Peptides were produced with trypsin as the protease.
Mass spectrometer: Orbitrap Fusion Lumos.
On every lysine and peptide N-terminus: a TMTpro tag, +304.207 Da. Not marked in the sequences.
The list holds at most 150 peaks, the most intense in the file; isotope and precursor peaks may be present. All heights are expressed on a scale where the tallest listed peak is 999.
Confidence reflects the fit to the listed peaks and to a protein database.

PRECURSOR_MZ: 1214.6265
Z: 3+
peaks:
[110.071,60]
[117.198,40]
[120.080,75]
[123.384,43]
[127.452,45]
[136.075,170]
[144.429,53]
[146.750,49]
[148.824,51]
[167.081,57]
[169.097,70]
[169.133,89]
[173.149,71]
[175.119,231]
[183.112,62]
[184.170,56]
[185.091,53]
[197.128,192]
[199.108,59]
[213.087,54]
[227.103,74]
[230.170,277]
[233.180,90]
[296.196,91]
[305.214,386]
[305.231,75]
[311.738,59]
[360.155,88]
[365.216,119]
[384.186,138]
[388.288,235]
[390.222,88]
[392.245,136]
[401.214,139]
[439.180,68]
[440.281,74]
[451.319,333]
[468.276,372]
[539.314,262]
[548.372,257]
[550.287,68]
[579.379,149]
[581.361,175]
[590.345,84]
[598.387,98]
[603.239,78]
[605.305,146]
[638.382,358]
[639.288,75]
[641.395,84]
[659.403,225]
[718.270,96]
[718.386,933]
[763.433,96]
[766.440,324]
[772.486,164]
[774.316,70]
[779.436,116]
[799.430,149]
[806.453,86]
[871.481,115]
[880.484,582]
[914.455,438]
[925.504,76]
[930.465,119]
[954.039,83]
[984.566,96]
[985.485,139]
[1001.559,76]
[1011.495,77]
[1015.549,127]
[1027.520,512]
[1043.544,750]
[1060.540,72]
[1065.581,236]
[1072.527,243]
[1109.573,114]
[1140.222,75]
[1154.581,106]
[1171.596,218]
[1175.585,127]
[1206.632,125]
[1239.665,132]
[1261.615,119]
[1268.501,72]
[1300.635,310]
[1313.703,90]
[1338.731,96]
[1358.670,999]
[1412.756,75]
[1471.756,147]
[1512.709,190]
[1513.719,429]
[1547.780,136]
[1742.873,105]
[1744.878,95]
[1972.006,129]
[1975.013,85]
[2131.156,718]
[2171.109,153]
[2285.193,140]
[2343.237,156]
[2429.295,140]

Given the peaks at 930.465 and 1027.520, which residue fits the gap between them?
For a gap of 97.055, the match is proline (P), with residue mass 97.053.

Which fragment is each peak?
175.12	y1 +R
401.21	y3 +PE
605.31	y5 +GF
718.39	y6 +L
930.47	y8 +PD
1027.52	y9 +P
1261.62	y11 +SF
1358.67	y12 +P
1471.76	y13 +I
1065.58	y16^2 +PEK
468.28	b1 +Y
581.36	b2 +L
799.43	b3 +W[+31.9898]
914.46	b4 +D
985.49	b5 +A
1072.53	b6 +S
1171.60	b7 +V
1300.64	b8 +E
1512.71	b10 +PD
2171.11	b13 +PEK
384.19	y3-17
440.28	a1
439.18	int. EPDP
641.40	int. PEK-18
659.40	int. PEK
772.49	int. PEKI
871.48	int. PDPEK
984.57	int. PDPEKI
120.08	immonium F
136.08	immonium Y
305.21	cleaved tag

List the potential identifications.
YLW[+31.9898]DASVEPDPEKIPSFPPDLGFPER (confidence 90%)